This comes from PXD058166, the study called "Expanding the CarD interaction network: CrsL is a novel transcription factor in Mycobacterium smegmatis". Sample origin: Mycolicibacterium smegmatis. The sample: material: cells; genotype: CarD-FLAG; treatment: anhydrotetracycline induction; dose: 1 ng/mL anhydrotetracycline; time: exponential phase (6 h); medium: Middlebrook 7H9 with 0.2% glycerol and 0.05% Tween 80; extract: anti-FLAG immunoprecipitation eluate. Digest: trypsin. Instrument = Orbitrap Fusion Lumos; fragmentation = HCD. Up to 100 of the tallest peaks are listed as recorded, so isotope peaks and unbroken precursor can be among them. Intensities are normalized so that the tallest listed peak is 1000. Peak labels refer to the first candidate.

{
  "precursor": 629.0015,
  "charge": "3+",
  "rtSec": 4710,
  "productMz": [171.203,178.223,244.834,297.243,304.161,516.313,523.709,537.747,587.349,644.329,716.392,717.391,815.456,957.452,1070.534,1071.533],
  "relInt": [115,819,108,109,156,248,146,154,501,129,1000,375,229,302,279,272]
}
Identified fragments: 304.161 is y2+, 516.313 is y4+, 587.349 is y5+, 716.392 is y6+, 815.456 is y7+, 957.452 is b9+, 1070.534 is b10+, 717.391 is y6+ isotope, 1071.533 is b10+ isotope
Sequence: GKLDEELGDLVEAVLER, 90%
PTMs: none | Elemental formula: C81H137N21O30 | Error: -0.7 ppm | Bond coverage: 6 of 16 | Observed mass: 1883.983 Da